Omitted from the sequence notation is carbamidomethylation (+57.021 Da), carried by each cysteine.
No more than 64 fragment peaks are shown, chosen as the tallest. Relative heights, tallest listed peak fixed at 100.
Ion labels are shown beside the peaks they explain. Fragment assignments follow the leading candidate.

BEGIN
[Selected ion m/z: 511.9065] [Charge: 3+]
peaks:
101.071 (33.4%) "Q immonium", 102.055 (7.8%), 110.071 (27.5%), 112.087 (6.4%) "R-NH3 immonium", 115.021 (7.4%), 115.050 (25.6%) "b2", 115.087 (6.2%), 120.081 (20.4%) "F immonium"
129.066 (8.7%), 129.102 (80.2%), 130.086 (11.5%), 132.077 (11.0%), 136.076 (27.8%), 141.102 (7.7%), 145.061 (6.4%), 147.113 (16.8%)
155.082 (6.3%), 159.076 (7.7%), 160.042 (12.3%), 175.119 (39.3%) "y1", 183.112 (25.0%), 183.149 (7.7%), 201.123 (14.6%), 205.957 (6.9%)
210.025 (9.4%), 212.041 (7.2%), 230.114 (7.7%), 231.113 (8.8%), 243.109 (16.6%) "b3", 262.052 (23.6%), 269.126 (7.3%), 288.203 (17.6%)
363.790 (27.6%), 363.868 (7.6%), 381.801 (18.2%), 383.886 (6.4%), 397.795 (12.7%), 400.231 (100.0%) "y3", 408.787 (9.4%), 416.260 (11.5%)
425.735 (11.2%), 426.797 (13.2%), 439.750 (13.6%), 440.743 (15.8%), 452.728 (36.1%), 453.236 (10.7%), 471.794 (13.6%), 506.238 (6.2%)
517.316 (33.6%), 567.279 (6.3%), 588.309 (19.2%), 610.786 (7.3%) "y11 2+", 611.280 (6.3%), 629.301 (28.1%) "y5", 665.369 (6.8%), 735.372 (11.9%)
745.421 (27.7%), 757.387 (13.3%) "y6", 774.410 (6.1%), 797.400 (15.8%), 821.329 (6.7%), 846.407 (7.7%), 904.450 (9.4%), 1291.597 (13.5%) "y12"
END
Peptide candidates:
* GGQASGGN[Deamidated]FKNDPQR	0.95
Modifications: deamidation on N8; Elemental formula: C62H96N22O24; Theoretical neutral mass: 1532.6968 Da; Precursor mass error: +0.6 ppm; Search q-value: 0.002; Observed mass: 1532.698 Da; Stretches of unproven order: S5-F9, N11-D12, P13-Q14

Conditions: Proteins were subjected to digestion with trypsin. These are deconvoluted peaks, so an ion of higher charge, the precursor included, can appear at its 1+ m/z.